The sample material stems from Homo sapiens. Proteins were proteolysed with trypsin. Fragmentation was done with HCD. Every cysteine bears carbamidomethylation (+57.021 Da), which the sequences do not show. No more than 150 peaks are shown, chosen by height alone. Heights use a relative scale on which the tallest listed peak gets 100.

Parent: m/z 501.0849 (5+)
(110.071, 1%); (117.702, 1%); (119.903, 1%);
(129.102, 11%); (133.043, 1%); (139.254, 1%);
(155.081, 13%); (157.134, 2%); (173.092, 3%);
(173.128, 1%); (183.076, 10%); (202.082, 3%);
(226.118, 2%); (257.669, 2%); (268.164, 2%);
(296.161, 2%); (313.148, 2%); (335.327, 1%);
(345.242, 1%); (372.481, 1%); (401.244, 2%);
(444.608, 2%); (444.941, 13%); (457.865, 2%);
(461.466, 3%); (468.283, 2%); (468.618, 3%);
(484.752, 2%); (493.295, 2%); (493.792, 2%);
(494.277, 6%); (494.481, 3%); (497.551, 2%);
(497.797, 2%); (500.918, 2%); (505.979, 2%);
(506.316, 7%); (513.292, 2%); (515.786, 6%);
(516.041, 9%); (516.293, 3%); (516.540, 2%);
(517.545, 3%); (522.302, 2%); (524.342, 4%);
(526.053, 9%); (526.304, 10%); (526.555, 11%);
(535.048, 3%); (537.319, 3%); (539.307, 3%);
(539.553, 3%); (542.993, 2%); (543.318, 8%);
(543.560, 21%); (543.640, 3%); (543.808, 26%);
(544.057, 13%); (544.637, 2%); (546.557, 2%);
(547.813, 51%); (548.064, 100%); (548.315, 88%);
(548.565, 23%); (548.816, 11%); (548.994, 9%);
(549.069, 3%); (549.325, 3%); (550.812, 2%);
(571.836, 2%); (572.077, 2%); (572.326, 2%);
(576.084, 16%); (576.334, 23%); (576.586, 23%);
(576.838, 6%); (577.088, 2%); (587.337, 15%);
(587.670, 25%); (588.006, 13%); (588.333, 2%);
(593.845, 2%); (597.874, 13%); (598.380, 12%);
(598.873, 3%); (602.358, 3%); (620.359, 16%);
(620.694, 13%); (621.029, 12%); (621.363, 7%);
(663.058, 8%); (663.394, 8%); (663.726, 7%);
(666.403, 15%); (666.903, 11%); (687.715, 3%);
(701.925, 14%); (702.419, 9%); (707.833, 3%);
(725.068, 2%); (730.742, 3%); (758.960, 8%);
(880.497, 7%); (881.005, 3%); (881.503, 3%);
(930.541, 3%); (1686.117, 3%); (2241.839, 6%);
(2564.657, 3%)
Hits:
1) EALSNKVDELAHFLLRKYRAK 0.99
Calculated mass: 2500.3914 Da
Precursor error: -1.3 ppm
Explained intensity: 28%
Bonds covered: 10 of 20
Protein's organism: Homo sapiens
Measured neutral mass: 2500.388 Da
Residues whose order the peaks leave open: E1-N5, L14-K17, Y18-K21
Labelled peaks:
ion	m/z
y14³⁺+i	587.670
y15³⁺	620.359
y14³⁺	587.337
y10²⁺	666.403
y11²⁺	701.925
y9²⁺	597.874
y14³⁺+2i	588.006
y15³⁺+i	620.694
y15³⁺+2i	621.029
y9²⁺+i	598.380
y10²⁺+i	666.903
y1-H2O	129.102
b2-H2O	183.076
y13³⁺	548.994
y16³⁺+i	663.394
y16³⁺	663.058
y16³⁺+2i	663.726
y15³⁺+3i	621.363
y14²⁺	880.497
y8²⁺	524.342
y13³⁺+i	549.325
y14²⁺+2i	881.503
a2	173.092
y11³⁺+i	468.618
y4	537.319
y14²⁺+i	881.005
y10³⁺	444.608
y11³⁺	468.283
b3-H2O	296.161
y12³⁺	505.979
imm. H	110.071